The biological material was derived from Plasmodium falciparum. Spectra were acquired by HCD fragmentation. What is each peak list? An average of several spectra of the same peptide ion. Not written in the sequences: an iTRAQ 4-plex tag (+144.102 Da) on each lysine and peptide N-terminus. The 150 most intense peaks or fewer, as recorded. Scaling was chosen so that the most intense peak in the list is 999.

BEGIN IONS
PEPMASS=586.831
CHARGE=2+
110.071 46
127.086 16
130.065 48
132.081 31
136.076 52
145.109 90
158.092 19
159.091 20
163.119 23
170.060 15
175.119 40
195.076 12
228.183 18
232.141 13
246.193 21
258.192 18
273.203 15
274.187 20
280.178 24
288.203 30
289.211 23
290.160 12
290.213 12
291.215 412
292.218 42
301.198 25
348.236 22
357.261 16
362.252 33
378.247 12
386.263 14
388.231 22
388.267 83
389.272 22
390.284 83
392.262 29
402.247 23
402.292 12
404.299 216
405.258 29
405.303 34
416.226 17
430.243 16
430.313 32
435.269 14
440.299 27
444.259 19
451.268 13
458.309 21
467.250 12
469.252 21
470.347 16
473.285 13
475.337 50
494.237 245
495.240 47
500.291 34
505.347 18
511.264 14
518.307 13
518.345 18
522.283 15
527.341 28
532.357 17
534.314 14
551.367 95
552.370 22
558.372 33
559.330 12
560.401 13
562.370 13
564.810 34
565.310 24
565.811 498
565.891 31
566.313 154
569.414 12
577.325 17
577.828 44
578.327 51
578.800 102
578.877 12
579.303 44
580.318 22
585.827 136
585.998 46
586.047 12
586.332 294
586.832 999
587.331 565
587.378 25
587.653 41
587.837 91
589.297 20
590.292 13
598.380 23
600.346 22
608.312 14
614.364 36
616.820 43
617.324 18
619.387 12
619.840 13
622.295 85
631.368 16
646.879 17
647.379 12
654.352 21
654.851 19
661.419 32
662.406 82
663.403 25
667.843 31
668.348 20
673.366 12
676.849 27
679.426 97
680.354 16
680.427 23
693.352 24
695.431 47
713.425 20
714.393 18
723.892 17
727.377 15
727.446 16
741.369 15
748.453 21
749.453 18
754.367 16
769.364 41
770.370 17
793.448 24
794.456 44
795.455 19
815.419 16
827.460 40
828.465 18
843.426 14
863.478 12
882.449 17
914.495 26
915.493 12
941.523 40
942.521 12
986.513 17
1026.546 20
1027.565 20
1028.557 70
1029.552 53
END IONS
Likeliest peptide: SFDQFLK
Probability: 99%
Next best: -
Elemental formula: C50[13C]6H85N11[15N]2O14 | Monoisotopic mass: 1171.6481 Da | Residues whose order the peaks leave open: none
Fragment ions: 586.83 (prec++), 587.33 (prec++ isotope), 291.22 (y(1)), 494.24 (b(3)), 404.30 (y(2)), 679.43 (y(4)), 551.37 (y(3)), 587.84 (prec++ 2nd isotope), 145.11 (cleaved tag), 622.30 (b(4)), 662.41 (y(4)-NH3), 578.33 (prec-H2O++ isotope), 495.24 (b(3) isotope), 794.46 (y(5)), 577.83 (prec-H2O++), 292.22 (y(1) isotope), 769.36 (b(5)), 941.52 (y(6)), 405.30 (y(2) isotope), 661.42 (y(4)-H2O), 663.40 (y(4)-NH3 isotope), 680.43 (y(4) isotope), 552.37 (y(3) isotope), 274.19 (y(1)-NH3), 795.46 (y(5) isotope), 882.45 (b(6)), 770.37 (b(5) isotope), 741.37 (a(5)), 273.20 (y(1)-H2O), 232.14 (b(1)), 942.52 (y(6) isotope)